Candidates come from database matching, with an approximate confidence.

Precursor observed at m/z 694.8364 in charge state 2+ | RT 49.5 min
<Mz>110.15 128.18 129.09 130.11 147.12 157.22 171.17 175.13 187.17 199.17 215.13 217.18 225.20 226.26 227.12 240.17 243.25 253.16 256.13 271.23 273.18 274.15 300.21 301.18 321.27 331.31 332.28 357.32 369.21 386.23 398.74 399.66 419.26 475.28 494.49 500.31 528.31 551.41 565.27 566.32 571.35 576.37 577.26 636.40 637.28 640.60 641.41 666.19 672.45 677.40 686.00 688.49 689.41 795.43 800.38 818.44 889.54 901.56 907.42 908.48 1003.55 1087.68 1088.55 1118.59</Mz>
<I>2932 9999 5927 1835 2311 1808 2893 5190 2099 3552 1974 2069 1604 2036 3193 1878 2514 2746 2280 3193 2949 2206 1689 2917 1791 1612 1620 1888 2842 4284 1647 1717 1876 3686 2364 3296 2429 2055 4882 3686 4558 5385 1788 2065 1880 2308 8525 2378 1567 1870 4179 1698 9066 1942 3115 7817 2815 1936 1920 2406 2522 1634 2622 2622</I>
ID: [Acetyl]-IDDNAELTSNVR
Estimated confidence: 90%
Theoretical neutral mass: 1387.6579 Da | Matched intensity: 42% | Bonds covered: 8 of 11 | Species: Salmonella phage
What each peak is:
a1	128.18
y1-H2O	157.22
y1	175.13
a2	243.25
b2-H2O	253.16
b2	271.23
b3	386.23
y4	475.28
b4	500.31
b5	571.35
y5	576.37
y5 M+1	577.26
y6-NH3	672.45
precursor-H2O^2+	686.00
y6	689.41
b7-H2O	795.43
y7	818.44
y8	889.54
y9	1003.55
y10	1118.59

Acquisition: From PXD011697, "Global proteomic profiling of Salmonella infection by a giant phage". Organism(s): Salmonella phage SPN3US. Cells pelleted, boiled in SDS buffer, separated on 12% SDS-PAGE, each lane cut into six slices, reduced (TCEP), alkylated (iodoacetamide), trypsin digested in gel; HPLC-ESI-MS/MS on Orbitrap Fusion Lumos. Conditions of this sample: material: cells; medium: M9CA medium with glucose. For digestion, trypsin was used. Which instrument? Orbitrap Fusion Lumos. Fragment masses are of low resolution, good to about 0.5 m/z.